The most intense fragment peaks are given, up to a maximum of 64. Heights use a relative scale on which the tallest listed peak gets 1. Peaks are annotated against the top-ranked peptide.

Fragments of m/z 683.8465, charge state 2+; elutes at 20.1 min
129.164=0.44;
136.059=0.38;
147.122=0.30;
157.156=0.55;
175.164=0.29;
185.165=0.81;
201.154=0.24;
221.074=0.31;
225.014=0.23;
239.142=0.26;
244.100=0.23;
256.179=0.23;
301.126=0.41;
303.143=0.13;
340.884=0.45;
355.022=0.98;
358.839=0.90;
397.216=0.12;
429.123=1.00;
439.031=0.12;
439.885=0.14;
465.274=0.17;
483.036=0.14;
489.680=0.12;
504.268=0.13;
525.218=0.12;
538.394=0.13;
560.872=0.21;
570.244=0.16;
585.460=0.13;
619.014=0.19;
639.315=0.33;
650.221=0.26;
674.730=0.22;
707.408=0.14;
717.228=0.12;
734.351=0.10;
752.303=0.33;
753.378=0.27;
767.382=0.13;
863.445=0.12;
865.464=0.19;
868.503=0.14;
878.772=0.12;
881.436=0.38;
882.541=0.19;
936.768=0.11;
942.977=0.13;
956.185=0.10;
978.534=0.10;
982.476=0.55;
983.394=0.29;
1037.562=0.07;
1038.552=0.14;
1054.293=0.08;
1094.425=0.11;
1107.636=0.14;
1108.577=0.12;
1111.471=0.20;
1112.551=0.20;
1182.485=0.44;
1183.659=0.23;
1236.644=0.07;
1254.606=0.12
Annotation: y8 at 982.476, y7 at 881.436, y5 at 639.315, y3 at 397.216, y7-H2O at 863.445
Peptide matches: {"LAAETELNQSYK": 0.90}
Precursor mass error: +0.6 ppm
Bonds covered: 4 of 11
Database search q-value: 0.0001
Organism: Xenopus laevis
Residues the ladder does not order: L1-E4, E6-L7, N8-Q9, S10-K12

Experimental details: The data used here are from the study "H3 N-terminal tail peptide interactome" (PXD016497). The sample under study is from Xenopus laevis. Experimental condition: material: egg extract; extract: biotinylated H3.3 N-terminal tail peptide pull-down, streptavidin beads. The peptides result from digestion with trypsin. Which instrument and fragmentation? Orbitrap Fusion and HCD.